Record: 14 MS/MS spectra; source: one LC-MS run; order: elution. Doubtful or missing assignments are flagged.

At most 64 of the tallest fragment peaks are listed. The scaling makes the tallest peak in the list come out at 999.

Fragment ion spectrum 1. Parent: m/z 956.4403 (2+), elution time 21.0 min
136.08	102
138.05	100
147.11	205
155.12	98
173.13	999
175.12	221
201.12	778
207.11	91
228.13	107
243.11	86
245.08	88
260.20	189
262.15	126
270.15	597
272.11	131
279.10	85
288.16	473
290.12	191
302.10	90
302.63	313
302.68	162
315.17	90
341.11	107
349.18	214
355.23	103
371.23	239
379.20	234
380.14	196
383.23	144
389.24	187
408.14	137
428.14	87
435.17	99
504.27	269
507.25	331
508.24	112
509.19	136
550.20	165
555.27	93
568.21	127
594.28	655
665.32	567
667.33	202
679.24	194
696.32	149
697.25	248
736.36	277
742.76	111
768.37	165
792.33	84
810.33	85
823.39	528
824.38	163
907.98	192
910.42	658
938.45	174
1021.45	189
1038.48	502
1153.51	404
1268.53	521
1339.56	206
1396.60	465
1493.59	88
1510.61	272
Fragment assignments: a2 = 173.13, y1 = 175.12, b2 = 201.12, internal LN = 228.13, internal NGA = 243.11, y2 = 262.15, b3-H2O = 270.15, b3 = 288.16, internal ADD = 302.10, internal SLN = 315.17, y3 = 349.18, b4-H2O = 383.23, y5 = 507.25, b6-NH3 = 555.27, y6 = 594.28, y7 = 665.32, y8 = 736.36, y9 = 823.39, y10 = 910.42, y11-NH3 = 1021.45, y11 = 1038.48, y12 = 1153.51, y13 = 1268.53, y14 = 1339.56, y15 = 1396.60
Suggested sequence: SLSLNGADDQSSAASGTSSR as its M+1 isotope
ID confidence: 0.99
Calculated mass: 1909.8613 Da; Bonds covered: 16 of 19

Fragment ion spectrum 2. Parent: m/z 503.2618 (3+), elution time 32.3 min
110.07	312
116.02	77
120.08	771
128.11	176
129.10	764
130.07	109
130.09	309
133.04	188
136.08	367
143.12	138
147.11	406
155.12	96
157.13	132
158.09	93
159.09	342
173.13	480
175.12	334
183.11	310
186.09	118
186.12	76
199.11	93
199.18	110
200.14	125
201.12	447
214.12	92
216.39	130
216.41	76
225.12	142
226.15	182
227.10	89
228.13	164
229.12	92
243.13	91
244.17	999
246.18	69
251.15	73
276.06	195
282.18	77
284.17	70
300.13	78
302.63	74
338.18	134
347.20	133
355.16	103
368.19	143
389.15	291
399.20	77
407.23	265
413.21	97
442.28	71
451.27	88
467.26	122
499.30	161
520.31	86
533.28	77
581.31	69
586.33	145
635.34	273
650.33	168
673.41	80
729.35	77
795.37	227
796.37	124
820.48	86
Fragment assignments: y1-H2O = 129.10, y1-NH3 = 130.09, immonium C(cam) = 133.04, immonium Y = 136.08, y1 = 147.11, a2 = 173.13, b2-H2O = 183.11, internal GGA = 186.09, b2 = 201.12, internal VGG = 214.12, y2-H2O = 226.15, y2 = 244.17, b3-H2O = 282.18, internal GGAN = 300.13, internal LC[Carbamidomethyl]D = 389.15, y3 = 407.23, b6-H2O = 467.26, y4 = 520.31, b7-H2O = 581.31, y5 = 635.34, y6 = 795.37
Suggested sequence: VTVGGANLC[Carbamidomethyl]DIYPK as its M+1 isotope
ID confidence: 0.99
Calculated mass: 1505.7548 Da; Bonds covered: 7 of 13

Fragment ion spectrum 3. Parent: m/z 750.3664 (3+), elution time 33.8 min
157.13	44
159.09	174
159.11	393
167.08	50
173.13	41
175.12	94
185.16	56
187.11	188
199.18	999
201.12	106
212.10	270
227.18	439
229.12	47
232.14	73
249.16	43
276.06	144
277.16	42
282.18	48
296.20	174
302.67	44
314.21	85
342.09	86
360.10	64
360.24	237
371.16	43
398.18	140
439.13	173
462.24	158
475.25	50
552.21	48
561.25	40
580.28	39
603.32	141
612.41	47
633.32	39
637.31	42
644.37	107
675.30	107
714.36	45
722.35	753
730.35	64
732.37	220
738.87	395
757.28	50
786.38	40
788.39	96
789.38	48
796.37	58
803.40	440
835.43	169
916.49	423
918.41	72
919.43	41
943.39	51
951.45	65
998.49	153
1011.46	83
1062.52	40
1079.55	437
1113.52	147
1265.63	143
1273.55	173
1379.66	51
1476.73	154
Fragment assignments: immonium W = 159.09, internal SV-CO = 159.11, internal LS-CO = 173.13, internal SV = 187.11, a2 = 199.18, internal LS = 201.12, internal PN = 212.10, b2 = 227.18, internal YL-CO = 249.16, internal YL = 277.16, b3-H2O = 296.20, b3 = 314.21, internal EDD-H2O = 342.09, internal EDD = 360.10, y3 = 360.24, internal PNW = 398.18, internal PNWY = 561.25, y5 = 603.32, y10 2+ = 633.32, y6-H2O = 714.36, y12-NH3 2+ = 730.35, y6 = 732.37, y12 2+ = 738.87, y13 2+ = 796.37, y7 = 803.40, y8 = 916.49, y15 2+ = 918.41, y17 2+ = 1011.46, y9-NH3 = 1062.52, y9 = 1079.55, y10 = 1265.63, y11 = 1379.66, y12 = 1476.73
Suggested sequence: ILSVEDDPNWYLAEQDGRK as its M+1 isotope
ID confidence: 0.99
Calculated mass: 2247.0808 Da; Bonds covered: 13 of 18

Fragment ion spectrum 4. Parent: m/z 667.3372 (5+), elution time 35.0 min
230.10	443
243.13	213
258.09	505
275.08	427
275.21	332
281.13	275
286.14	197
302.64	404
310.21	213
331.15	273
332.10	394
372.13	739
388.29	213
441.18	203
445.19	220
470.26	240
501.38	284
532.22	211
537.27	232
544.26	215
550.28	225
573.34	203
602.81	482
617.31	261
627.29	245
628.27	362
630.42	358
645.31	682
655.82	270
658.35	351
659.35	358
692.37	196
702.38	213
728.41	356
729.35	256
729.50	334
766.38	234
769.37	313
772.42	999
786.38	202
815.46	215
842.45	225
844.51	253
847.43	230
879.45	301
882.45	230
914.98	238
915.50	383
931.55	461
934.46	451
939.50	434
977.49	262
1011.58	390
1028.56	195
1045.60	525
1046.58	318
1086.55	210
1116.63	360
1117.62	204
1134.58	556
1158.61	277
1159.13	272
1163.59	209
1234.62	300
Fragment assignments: y2 = 275.21, internal C[Carbamidomethyl]GL = 331.15, internal NC[Carbamidomethyl]G = 332.10, internal PC[Carbamidomethyl]N = 372.13, y3 = 388.29, internal NC[Carbamidomethyl]GL = 445.19, y4 = 501.38, b5 = 532.22, a6 = 617.31, b6-H2O = 627.29, b6-NH3 = 628.27, y5 = 630.42, b6 = 645.31, internal PTLRPY = 728.41, y6 = 729.50, y7 = 844.51, y8 = 931.55, y9-NH3 = 1028.56, y9 = 1045.60, y10 = 1116.63, y20 2+ = 1158.61
Suggested sequence: VTNC[Carbamidomethyl]GLPC[Carbamidomethyl]NPTLRPYPNFNANSDVELLKK as its M+1 isotope
ID confidence: 0.70
Other contenders: VTNC[Carbamidomethyl]GLPC[Carbamidomethyl]NPTLRPYPNFN[Deamidated]ANSDVELLKK (0.10)
A deamidated peptide is hard to tell from a heavier isotope of the unmodified one.

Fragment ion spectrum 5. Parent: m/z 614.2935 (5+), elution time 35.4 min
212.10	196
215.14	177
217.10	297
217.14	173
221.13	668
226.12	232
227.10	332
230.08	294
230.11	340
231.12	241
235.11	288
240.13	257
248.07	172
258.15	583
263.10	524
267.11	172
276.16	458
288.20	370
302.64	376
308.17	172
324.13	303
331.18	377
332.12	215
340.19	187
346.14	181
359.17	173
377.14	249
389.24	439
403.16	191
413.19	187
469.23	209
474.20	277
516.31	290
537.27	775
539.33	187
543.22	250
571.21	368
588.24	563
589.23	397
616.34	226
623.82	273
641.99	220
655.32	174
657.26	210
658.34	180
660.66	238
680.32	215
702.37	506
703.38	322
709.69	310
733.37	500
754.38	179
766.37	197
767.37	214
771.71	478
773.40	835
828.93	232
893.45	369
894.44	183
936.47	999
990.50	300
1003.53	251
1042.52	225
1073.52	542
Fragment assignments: b3-H2O = 212.10, internal PE = 227.10, internal DN = 230.08, b3 = 230.11, internal YA = 235.11, y2-H2O = 258.15, internal FD = 263.10, internal HE = 267.11, y2 = 276.16, y5 2+ = 308.17, internal GHE = 324.13, internal PEI = 340.19, b4-H2O = 359.17, internal FDN = 377.14, y3 = 389.24, internal AFGH = 413.19, internal PEIE = 469.23, b5-H2O = 474.20, y9 2+ = 537.27, b6-H2O = 588.24, b6-NH3 = 589.23, y17 3+ = 660.66, y6 = 702.37, y18 3+ = 709.69, y19 3+ = 733.37, y20 3+ = 771.71, y7 = 773.40, y14 2+ = 828.93, y15 2+ = 893.45, y8 = 936.47, y17 2+ = 990.50, y9 = 1073.52
Suggested sequence: AGTFDNFDAFGHELVENKHYASPEIEK as its M+2 isotope
ID confidence: 0.98
Calculated mass: 3064.4203 Da; Bonds covered: 14 of 26

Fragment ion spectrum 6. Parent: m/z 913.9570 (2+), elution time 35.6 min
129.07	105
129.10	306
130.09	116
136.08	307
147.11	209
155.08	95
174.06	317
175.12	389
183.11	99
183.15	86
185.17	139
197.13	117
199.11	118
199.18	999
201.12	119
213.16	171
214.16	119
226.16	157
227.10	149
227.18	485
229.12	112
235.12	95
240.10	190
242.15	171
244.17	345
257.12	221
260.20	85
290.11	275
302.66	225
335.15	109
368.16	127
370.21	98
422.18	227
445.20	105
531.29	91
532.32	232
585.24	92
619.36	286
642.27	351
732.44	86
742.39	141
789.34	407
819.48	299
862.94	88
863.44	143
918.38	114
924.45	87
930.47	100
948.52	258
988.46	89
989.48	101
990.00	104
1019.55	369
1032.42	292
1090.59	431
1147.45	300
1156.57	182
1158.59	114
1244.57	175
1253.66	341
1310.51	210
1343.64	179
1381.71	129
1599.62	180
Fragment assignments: immonium Y = 136.08, y1 = 175.12, b4 = 445.20, y4 = 532.32, y5 = 619.36, y6 = 732.44, y7 = 819.48, y15 2+ = 862.94, y15 2+ iso1 = 863.44, y8 = 948.52, y9 = 1019.55, y10 = 1090.59, y11 = 1253.66, y12 = 1381.71
Suggested sequence: TSQQQYAAESISPFLR as its M+1 isotope
ID confidence: 0.99
Calculated mass: 1824.9006 Da; Bonds covered: 11 of 15

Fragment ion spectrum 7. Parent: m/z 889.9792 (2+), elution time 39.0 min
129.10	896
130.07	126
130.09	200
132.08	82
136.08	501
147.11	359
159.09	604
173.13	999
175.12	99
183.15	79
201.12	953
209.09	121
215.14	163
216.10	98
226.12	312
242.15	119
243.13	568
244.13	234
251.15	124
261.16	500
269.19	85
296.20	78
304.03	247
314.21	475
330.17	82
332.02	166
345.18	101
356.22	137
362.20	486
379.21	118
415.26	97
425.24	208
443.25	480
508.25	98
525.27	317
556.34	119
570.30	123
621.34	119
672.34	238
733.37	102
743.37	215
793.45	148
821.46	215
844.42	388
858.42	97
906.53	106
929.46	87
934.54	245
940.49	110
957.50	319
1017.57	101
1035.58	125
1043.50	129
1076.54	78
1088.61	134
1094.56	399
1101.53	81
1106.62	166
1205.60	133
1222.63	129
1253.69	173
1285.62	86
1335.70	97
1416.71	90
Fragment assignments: y1-H2O = 129.10, y1-NH3 = 130.09, immonium Y = 136.08, y1 = 147.11, a2 = 173.13, b2 = 201.12, internal LT = 215.14, internal TN = 216.10, internal LQ = 242.15, internal LE = 243.13, y2-NH3 = 244.13, internal HL = 251.15, y2 = 261.16, b3-H2O = 296.20, b3 = 314.21, y3-NH3 = 345.18, internal ILE = 356.22, y3 = 362.20, internal LQH = 379.21, a4 = 415.26, b4-H2O = 425.24, b4 = 443.25, internal ELQH = 508.25, y4 = 525.27, b5 = 556.34, y5 = 672.34, y6 = 743.37, b7 = 821.46, y7 = 844.42, b8 = 934.54, y8 = 957.50, b9-H2O = 1017.57, b9 = 1035.58, y9-H2O = 1076.54, b10-H2O = 1088.61, y9 = 1094.56, b10 = 1106.62, y10-NH3 = 1205.60, y10 = 1222.63, b11 = 1253.69, y11 = 1335.70
Suggested sequence: SILELQHLTAFYTNK as its M+1 isotope
ID confidence: 0.99
Calculated mass: 1776.9410 Da; Bonds covered: 13 of 14

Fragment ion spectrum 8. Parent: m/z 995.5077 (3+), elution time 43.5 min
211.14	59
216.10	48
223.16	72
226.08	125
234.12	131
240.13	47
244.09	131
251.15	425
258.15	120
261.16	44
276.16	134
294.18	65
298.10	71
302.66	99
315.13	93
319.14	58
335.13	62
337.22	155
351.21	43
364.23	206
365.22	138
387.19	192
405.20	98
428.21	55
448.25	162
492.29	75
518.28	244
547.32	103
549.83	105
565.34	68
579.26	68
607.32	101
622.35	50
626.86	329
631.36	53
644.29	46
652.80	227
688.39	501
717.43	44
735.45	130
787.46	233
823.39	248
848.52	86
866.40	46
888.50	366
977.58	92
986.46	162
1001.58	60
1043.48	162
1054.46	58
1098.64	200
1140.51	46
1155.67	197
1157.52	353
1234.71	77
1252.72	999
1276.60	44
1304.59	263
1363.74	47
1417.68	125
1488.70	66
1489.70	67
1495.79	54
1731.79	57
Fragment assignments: internal PL = 211.14, internal QD-CO = 216.10, a2 = 223.16, internal QD = 244.09, b2 = 251.15, y2-H2O = 258.15, internal FL = 261.16, y2 = 276.16, internal ANE = 315.13, internal GNF = 319.14, internal YGN = 335.13, b3 = 364.23, internal PGPL = 365.22, y3-H2O = 387.19, y3 = 405.20, internal LANE = 428.21, b4 = 492.29, y4 = 518.28, y10 2+ = 549.83, internal PGPLTV = 565.34, b10 2+ = 579.26, b5 = 607.32, y12 2+ = 626.86, y5 = 631.36, b11-NH3 2+ = 644.29, b11 2+ = 652.80, y6 = 688.39, y7 = 787.46, b7 = 823.39, b15 2+ = 866.40, y8 = 888.50, b8 = 986.46, y9 = 1001.58, b9 = 1043.48, y10 = 1098.64, b10-NH3 = 1140.51, y11 = 1155.67, b10 = 1157.52, y12-H2O = 1234.71, y12 = 1252.72, a11 = 1276.60, b11 = 1304.59, y13-H2O = 1363.74, b12 = 1417.68, b13 = 1488.70, b13 iso1 = 1489.70, y14 = 1495.79, b15 = 1731.79
Suggested sequence: LHLQDTDYGNFLANEPGPLTVGIIEEK as its M+1 isotope
ID confidence: 0.99
Calculated mass: 2982.4975 Da; Bonds covered: 22 of 26

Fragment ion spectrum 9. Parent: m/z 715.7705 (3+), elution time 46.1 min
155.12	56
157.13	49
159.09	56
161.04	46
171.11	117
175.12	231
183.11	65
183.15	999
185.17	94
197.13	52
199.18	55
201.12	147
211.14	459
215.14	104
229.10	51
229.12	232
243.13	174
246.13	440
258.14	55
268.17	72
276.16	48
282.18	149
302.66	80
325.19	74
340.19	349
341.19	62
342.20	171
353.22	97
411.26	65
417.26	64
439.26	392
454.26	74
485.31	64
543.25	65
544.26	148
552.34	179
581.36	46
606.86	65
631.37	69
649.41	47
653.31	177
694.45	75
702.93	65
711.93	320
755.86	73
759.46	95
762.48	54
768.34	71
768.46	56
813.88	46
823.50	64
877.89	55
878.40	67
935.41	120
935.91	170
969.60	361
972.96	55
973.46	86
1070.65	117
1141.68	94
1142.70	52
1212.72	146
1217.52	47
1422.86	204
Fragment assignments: b2 = 171.11, y2-H2O = 258.14, b3 = 268.17, y2 = 276.16, internal PIA = 282.18, internal PIE = 340.19, internal IEV = 342.20, internal PIAA = 353.22, internal PIEV = 439.26, internal PIAAT = 454.26, y8 2+ = 485.31, internal PIEVI = 552.34, internal PIKLE = 581.36, y11 2+ = 606.86, y5 = 631.37, internal PIKLEI = 694.45, y13-H2O 2+ = 702.93, y13 2+ = 711.93, y6 = 759.46, y8 = 969.60, y9 = 1070.65, y10 = 1141.68, y11 = 1212.72, y13 = 1422.86
Suggested sequence: GLPIEVIPIAATPIKLEIEK as its M+1 isotope
ID confidence: 0.99
Calculated mass: 2143.2868 Da; Bonds covered: 10 of 19

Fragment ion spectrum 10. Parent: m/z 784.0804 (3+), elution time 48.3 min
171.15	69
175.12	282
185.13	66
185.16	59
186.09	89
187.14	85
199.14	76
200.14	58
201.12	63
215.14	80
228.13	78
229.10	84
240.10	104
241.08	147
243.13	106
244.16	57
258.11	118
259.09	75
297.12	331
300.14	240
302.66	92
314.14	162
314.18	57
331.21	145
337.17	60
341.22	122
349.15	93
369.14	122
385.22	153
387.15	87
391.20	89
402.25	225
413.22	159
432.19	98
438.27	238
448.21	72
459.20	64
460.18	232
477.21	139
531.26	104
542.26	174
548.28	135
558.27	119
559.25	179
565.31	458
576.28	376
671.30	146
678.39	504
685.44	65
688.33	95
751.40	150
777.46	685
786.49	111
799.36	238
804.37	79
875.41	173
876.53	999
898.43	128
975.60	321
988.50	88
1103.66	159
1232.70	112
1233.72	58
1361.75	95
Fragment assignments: internal VV-CO = 171.15, y1 = 175.12, internal AI = 185.13, b2 = 186.09, internal VV = 199.14, internal QV-CO = 200.14, internal IE-CO = 215.14, internal QV = 228.13, internal EQ-H2O = 240.10, internal EE-H2O = 241.08, internal IE = 243.13, internal EQ = 258.11, internal EE = 259.09, b3-NH3 = 297.12, internal PMA = 300.14, b3 = 314.14, y3-NH3 = 314.18, y3 = 331.21, internal GQY = 349.15, internal EEQ-H2O = 369.14, y4-NH3 = 385.22, internal EEQ = 387.15, internal QYV = 391.20, y4 = 402.25, internal PMAI = 413.22, b4-H2O = 459.20, b4-NH3 = 460.18, b4 = 477.21, internal PMAIE = 542.26, y5-NH3 = 548.28, b5-H2O = 558.27, b5-NH3 = 559.25, y5 = 565.31, b5 = 576.28, internal PMAIEE = 671.30, y6 = 678.39, y7 = 777.46, b7 = 804.37, b8 = 875.41, y8 = 876.53, y9 = 975.60, b9 = 988.50, y10 = 1103.66, y11 = 1232.70, y12 = 1361.75
Suggested sequence: QGQYVPMAIEEQVVVIYAGVR as its M+1 isotope
ID confidence: 0.99
Calculated mass: 2348.2199 Da; Bonds covered: 17 of 20

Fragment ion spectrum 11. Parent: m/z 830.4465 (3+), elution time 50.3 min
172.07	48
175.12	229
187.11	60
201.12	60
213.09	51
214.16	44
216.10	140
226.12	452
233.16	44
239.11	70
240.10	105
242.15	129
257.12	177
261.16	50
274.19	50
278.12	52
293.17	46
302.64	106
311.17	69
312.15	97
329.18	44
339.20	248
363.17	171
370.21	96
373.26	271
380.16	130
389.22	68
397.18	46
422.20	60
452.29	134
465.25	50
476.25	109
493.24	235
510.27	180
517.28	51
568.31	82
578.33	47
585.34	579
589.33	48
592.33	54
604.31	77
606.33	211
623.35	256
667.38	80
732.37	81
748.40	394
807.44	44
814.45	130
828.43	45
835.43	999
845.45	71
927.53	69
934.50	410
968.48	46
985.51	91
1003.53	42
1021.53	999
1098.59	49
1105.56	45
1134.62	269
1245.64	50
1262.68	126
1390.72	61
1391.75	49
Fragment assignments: b2 = 172.07, y1 = 175.12, internal SV = 187.11, internal LS = 201.12, internal PD = 213.09, internal QL-CO = 214.16, internal SQ = 216.10, internal PQ = 226.12, internal FI-CO = 233.16, internal QL = 242.15, internal QQ = 257.12, internal FI = 261.16, y2 = 274.19, y5 2+ = 293.17, internal LSQ-H2O = 311.17, internal PDV = 312.15, internal LSQ = 329.18, internal PQL = 339.20, internal SQF = 363.17, internal IQQ = 370.21, y3 = 373.26, b4-NH3 = 380.16, internal QFI = 389.22, b4 = 397.18, internal PQLL = 452.29, internal LSQF = 476.25, b5-NH3 = 493.24, b5 = 510.27, internal QFIQ = 517.28, y5-NH3 = 568.31, y5 = 585.34, b6-NH3 = 606.33, b6 = 623.35, internal PQLLSQ = 667.38, y6 = 748.40, y7 = 835.43, y8 = 934.50, b9-NH3 = 968.48, b9 = 985.51, y9-H2O = 1003.53, y9 = 1021.53, b10 = 1098.59, y10 = 1134.62, y11-NH3 = 1245.64, y11 = 1262.68, y12 = 1390.72
Suggested sequence: GNPQLLSQFIQQLSVSYPDVVR as its M+1 isotope
ID confidence: 0.99
Calculated mass: 2487.3122 Da; Bonds covered: 16 of 21

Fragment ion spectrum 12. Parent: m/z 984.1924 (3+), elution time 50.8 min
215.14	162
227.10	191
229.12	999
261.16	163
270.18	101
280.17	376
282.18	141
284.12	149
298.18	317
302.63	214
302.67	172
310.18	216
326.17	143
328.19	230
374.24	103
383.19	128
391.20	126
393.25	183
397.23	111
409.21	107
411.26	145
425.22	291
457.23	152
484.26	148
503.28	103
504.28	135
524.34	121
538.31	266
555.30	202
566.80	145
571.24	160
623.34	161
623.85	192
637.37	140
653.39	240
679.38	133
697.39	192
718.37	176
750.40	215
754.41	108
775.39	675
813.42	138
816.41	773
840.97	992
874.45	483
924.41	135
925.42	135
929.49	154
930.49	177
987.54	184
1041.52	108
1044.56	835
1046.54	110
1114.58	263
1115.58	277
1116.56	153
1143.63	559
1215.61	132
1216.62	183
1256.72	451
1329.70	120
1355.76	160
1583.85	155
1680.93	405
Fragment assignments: internal TI = 215.14, internal EP = 227.10, b2 = 229.12, internal IVG = 270.18, internal PVT-H2O = 280.17, internal PVT = 298.18, b3-H2O = 310.18, b3 = 328.19, internal VGYA = 391.20, internal PVTI = 411.26, internal PPMV = 425.22, b4 = 457.23, y4 = 484.26, internal PPMVI = 538.31, y5 = 555.30, internal PPMVIV = 637.37, internal PVTILE = 653.39, y6 = 718.37, y7 = 775.39, y16 2+ = 840.97, y8 = 874.45, y9 = 987.54, y10 = 1044.56, y11 = 1143.63, y12 = 1256.72, y16 = 1680.93
Suggested sequence: EVVEPVTILEC[Carbamidomethyl]PPMVIVGIVGYAHTAR as its M+1 isotope
ID confidence: 0.99
Calculated mass: 2948.5504 Da; Bonds covered: 13 of 26

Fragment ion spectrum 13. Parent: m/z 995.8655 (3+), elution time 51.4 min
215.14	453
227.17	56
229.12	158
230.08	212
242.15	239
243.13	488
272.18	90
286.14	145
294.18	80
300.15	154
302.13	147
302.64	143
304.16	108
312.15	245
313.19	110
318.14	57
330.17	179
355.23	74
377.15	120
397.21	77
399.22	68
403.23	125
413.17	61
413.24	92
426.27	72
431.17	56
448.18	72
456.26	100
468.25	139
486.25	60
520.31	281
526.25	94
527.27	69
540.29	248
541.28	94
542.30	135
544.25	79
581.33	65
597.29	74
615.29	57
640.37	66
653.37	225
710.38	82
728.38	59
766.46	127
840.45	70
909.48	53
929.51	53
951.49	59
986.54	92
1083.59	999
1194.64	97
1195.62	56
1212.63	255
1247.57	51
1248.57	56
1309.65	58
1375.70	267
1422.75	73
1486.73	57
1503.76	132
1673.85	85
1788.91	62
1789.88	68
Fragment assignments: a2 = 215.14, internal IL = 227.17, internal DL = 229.12, internal LQ = 242.15, b2 = 243.13, internal LDG = 286.14, internal DLA = 300.15, internal SVD = 302.13, y2 = 304.16, b3-H2O = 312.15, internal PGY = 318.14, b3 = 330.17, internal LQI = 355.23, internal VDLA = 399.22, y3 = 403.23, internal DLAL = 413.24, internal LALQ = 426.27, y7-H2O 2+ = 456.26, b5-H2O = 526.25, y4 = 540.29, y9 2+ = 542.30, b5 = 544.25, y5 = 653.37, b7-H2O = 710.38, b7 = 728.38, y6 = 766.46, y16 2+ = 951.49, y8 = 986.54, y9 = 1083.59, y10-H2O = 1194.64, y10-NH3 = 1195.62, y10 = 1212.63, y11 = 1375.70, y12-NH3 = 1486.73, y12 = 1503.76, y14 = 1673.85
Suggested sequence: IESVDLALQILDGLQYEPGYILHVER as its M+2 isotope
ID confidence: 0.98
Calculated mass: 2982.5702 Da; Bonds covered: 16 of 25

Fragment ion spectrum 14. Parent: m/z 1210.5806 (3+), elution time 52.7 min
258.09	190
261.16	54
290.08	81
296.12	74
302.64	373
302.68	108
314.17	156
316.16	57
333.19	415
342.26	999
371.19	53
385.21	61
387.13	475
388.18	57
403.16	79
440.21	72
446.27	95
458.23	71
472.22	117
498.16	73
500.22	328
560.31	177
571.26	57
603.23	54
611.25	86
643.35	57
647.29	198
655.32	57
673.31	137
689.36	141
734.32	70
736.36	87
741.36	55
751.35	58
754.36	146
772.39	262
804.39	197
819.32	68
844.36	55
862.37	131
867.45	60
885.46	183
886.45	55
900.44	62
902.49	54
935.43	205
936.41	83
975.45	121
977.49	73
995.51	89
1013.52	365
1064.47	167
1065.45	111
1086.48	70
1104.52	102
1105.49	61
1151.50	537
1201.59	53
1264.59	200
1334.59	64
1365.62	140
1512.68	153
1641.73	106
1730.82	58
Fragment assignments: internal PC[Carbamidomethyl] = 258.09, internal IF = 261.16, internal C[Carbamidomethyl]E = 290.08, b3 = 314.17, y2-NH3 = 316.16, y2 = 333.19, internal QLE = 371.19, b4 = 385.21, internal PC[Carbamidomethyl]E = 387.13, internal C[Carbamidomethyl]EI = 403.16, y3 = 446.27, internal PC[Carbamidomethyl]EI = 500.22, y4 = 560.31, internal PC[Carbamidomethyl]EIF = 647.29, b8 = 673.31, y5 = 689.36, b9-H2O = 754.36, b9 = 772.39, y6 = 804.39, b10-H2O = 867.45, b10 = 885.46, y7 = 935.43, b11-H2O = 995.51, b11 = 1013.52, y8 = 1064.47, y9 = 1151.50, y10 = 1264.59, y11 = 1365.62, y12 = 1512.68, y13 = 1641.73
Suggested sequence: LEAASSGGVLQPC[Carbamidomethyl]EIFSQLEFTLSEMDENLWK as its M+1 isotope
ID confidence: 0.98
Calculated mass: 3627.7113 Da; Bonds covered: 18 of 31

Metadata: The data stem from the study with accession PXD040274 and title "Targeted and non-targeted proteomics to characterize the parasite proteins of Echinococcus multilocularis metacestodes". Source organism: Echinococcus multilocularis. Recorded for this sample: material: metacestode vesicle tissue; method: nanoLC C18, Q Exactive, data-dependent label-free. The protease used was trypsin. Fragment ions were generated by HCD.